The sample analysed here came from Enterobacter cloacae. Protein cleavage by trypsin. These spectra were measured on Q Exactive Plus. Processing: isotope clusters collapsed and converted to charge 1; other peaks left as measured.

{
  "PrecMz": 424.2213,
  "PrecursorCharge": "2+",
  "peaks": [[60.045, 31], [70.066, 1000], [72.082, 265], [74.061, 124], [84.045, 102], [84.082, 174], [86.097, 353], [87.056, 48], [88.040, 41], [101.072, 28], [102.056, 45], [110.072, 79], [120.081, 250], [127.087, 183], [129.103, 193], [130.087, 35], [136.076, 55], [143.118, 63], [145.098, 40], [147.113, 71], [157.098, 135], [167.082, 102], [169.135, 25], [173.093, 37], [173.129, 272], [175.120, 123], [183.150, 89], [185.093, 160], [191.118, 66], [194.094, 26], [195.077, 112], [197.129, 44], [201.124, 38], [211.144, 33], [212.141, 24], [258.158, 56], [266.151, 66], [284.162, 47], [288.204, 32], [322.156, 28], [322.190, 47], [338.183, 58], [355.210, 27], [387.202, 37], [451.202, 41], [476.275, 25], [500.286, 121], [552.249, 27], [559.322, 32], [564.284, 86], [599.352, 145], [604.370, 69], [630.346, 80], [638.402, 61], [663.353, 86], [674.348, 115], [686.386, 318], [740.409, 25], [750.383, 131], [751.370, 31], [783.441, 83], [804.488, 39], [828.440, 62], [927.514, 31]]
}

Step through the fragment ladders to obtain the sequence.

The precursor has m/z 424.2213 and charge 2+, which gives a neutral mass of 846.428 Da.

y series | from C-terminus | start H2O + H+ (19.018):
y1 175.120: +156.102 = R
y2 322.156: +147.036 = M(+15.99)
y3 451.202: +129.046 = E
y4 564.284: +113.082 = L/I
y5 663.353: +99.069 = V
y6 750.383: +87.030 = S
Taking the last y ion from MH+ leaves 97.05 = P

The b-ion series, read from the N-terminus, with a start of 1.007 (one proton):
b2 185.093: +184.086 = possibly P + S
b3 284.162: +99.069 = V

The sequence assigned to this spectrum is PSVIEM[Oxidation]R, and its computed mass is 846.427 Da. The steps do not tell L from I, so the letters chosen there are not shown by the ladders.

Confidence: firm, 99%
Labelled peaks:
70.066,imm(P)
86.097,imm(L/I)
686.386,y6-CH4SO
72.082,imm(V)
185.093,b2
599.352,y5-CH4SO
157.098,a2
750.383,y6
175.120,y1
500.286,y4-CH4SO
84.045,imm(E-H2O)
167.082,b2-H2O
564.284,y4
663.353,y5
266.151,b3-H2O
258.158,y2-CH4SO
284.162,b3
102.056,imm(E)
451.202,y3
387.202,y3-CH4SO
60.045,imm(S)
322.156,y2